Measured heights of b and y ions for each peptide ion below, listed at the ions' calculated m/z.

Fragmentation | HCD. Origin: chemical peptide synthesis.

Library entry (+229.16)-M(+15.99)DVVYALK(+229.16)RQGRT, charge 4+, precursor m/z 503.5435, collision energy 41
120.066	6% = y(1)
276.167	4% = y(2)
309.178	8% = y(5)^2+
333.188	17% = y(3)
377.206	15% = b(1)
386.914	10% = y(8)^3+
441.268	25% = y(9)^3+
461.247	33% = y(4)
474.291	40% = y(10)^3+
492.233	81% = b(2)
507.314	100% = y(11)^3+
544.349	8% = y(7)^2+
545.656	75% = y(12)^3+
579.867	19% = y(8)^2+
591.301	44% = b(3)
631.370	15% = b(12)^3+
661.399	54% = y(9)^2+
690.369	15% = b(4)
710.933	31% = y(10)^2+
760.467	10% = y(11)^2+
817.981	29% = y(12)^2+
853.433	6% = b(5)

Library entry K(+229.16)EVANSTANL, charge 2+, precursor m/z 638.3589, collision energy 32
132.102	4% = y(1)
246.145	56% = y(2)
317.182	13% = y(3)
386.232	26% = b(5)^2+
418.230	4% = y(4)
429.748	34% = b(6)^2+
480.272	8% = b(7)^2+
487.308	50% = b(2)
515.790	10% = b(8)^2+
586.376	79% = b(3)
657.413	100% = b(4)
771.456	74% = b(5)
858.488	36% = b(6)
959.536	34% = b(7)
1030.573	59% = b(8)

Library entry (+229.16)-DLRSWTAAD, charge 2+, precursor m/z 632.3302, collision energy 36
134.045	11% = y(1)
205.082	32% = y(2)
276.119	5% = y(3)
345.197	67% = b(1)
351.211	15% = b(4)^2+
377.167	3% = y(4)
444.250	11% = b(5)^2+
458.281	7% = b(2)
494.774	45% = b(6)^2+
530.293	89% = b(7)^2+
565.811	100% = b(8)^2+
614.382	6% = b(3)
701.414	3% = b(4)
806.379	4% = y(7)
919.463	61% = y(8)
988.541	4% = b(6)
1059.578	6% = b(7)

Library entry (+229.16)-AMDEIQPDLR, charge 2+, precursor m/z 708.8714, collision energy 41
175.119	31% = y(1)
288.203	100% = y(2)
301.207	14% = b(1)
432.248	7% = b(2)
500.283	5% = y(4)
547.275	35% = b(3)
628.341	2% = y(5)
676.317	45% = b(4)
741.425	5% = y(6)
789.401	16% = b(5)
870.468	10% = y(7)
917.460	10% = b(6)
985.495	3% = y(8)
1116.535	4% = y(9)
1129.540	5% = b(8)

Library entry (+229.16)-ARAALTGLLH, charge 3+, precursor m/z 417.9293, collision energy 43
156.077	100% = y(1)
229.158	5% = b(2)^2+
264.676	2% = b(3)^2+
269.161	4% = y(2)
300.195	7% = b(4)^2+
301.207	5% = b(1)
356.737	4% = b(5)^2+
407.261	9% = b(6)^2+
435.772	25% = b(7)^2+
457.308	4% = b(2)
492.314	2% = b(8)^2+
528.346	2% = b(3)
599.383	4% = b(4)
712.467	3% = b(5)
813.514	3% = b(6)
870.536	17% = b(7)

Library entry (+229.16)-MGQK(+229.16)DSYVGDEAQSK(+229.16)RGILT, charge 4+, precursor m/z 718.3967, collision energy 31
509.791	100% = b(5)^2+
601.875	67% = y(9)^2+
666.396	100% = y(10)^2+
770.398	67% = b(10)^2+
927.002	33% = y(15)^2+

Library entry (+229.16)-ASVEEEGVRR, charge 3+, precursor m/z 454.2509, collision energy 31
175.119	49% = y(1)
215.648	2% = y(3)^2+
244.159	80% = y(4)^2+
301.207	6% = b(1)
308.680	100% = y(5)^2+
331.220	2% = y(2)
373.201	75% = y(6)^2+
388.239	21% = b(2)
430.288	3% = y(3)
437.723	5% = y(7)^2+
487.310	54% = y(4)
530.773	10% = y(9)^2+
593.817	55% = b(9)^2+
616.353	61% = y(5)
745.395	43% = y(6)
874.436	13% = y(7)
931.457	2% = b(7)

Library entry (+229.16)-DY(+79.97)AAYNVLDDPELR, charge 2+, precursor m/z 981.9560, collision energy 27
175.119	7% = y(1)
288.203	12% = y(2)
345.197	4% = b(1)
514.298	100% = y(4)
588.227	2% = b(2)
629.325	23% = y(5)
659.264	3% = b(3)
730.301	5% = b(4)
744.352	4% = y(6)
857.436	4% = y(7)
893.364	5% = b(5)
956.505	2% = y(8)
1007.407	3% = b(6)
1070.548	3% = y(9)
1106.476	5% = b(7)
1219.560	5% = b(8)
1233.611	2% = y(10)
1304.648	1% = y(11)
1334.587	16% = b(9)
1375.685	1% = y(12)
1449.614	42% = b(10)
1618.715	1% = y(13)
1675.709	2% = b(12)

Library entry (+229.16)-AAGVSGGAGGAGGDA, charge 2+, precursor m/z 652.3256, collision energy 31
205.082	39% = y(2)
262.103	11% = y(3)
301.207	10% = b(1)
319.125	36% = y(4)
372.244	14% = b(2)
390.162	19% = y(5)
447.183	17% = y(6)
504.205	22% = y(7)
528.334	100% = b(4)
615.366	37% = b(5)
672.388	24% = b(6)
689.285	5% = y(10)
729.409	56% = b(7)
800.446	77% = b(8)
857.468	53% = b(9)
914.489	64% = b(10)
985.526	53% = b(11)
1042.548	13% = b(12)
1099.569	9% = b(13)